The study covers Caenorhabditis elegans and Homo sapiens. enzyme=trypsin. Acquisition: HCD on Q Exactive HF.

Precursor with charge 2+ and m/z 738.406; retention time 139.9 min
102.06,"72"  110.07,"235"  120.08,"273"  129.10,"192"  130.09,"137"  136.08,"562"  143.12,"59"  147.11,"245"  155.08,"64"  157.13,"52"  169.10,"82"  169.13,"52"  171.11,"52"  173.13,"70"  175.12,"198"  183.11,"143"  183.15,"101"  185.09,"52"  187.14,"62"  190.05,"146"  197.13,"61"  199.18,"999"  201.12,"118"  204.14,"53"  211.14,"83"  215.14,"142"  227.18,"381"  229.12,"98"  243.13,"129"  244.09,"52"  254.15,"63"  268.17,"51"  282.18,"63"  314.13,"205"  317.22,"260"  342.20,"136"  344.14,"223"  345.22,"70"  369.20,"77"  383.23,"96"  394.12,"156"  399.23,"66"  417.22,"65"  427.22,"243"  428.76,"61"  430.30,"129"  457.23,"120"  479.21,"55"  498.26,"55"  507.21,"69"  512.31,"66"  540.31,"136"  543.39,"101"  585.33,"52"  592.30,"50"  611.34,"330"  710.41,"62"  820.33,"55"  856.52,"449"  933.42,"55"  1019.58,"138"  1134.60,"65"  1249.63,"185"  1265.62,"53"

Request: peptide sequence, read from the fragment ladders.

The precursor ion (m/z 738.406, charge 2+) has a neutral mass of 1474.797 Da.

y ions read from the C-terminal end; the starting point is water plus a proton (19.018):
y1 147.11: +128.09 = K
y3 317.22: +170.11 = tentatively A + V, or G + L/I, order unknown
y4 430.30: +113.08 = L/I
y5 543.39: +113.09 = L/I
y(n) 856.52: +313.13 = an unread stretch
y(n) 1019.58: +163.06 = Y
y(n) 1134.60: +115.02 = D
y(n) 1249.63: +115.03 = D
From the last y ion to the intact peptide (MH+): 226.17 = possibly L/I + L/I

Reading from the N-terminal end, the b series starts at a proton (1.007):
b2 227.18: +226.17 = possibly L/I + L/I
b3 342.20: +115.02 = D
b4 457.23: +115.03 = D
b(n) 933.42: +476.19 = an unread stretch

Result: [gap 226.17]DDY[gap 313.13]LL[gap 170.11]K, incomplete where a mass is shown. L = Leu or Ile.

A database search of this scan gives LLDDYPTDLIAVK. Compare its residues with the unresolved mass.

226.17 Da is LL, whose residues add up to 226.168.
313.13 Da is PTD, whose residues add up to 313.127.
170.11 Da is AV, whose residues add up to 170.106.
Calculated mass 1474.792 Da; observed 1474.797 Da.

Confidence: very strong
Annotated peaks:
129.10 → y1-H2O
130.09 → y1-NH3
136.08 → imm. Y
143.12 → AV-CO internal
147.11 → y1
171.11 → AV internal
199.18 → a2
201.12 → LD-CO internal
227.18 → b2
229.12 → LD internal
314.13 → PTD internal
317.22 → y3
342.20 → b3
344.14 → LDD internal
394.12 → DDY internal
427.22 → PTDL internal
428.76 → y8++
430.30 → y4
457.23 → b4
507.21 → LDDY internal
540.31 → PTDLI internal
543.39 → y5
611.34 → PTDLIA internal
856.52 → y8
933.42 → b8
1019.58 → y9
1134.60 → y10
1249.63 → y11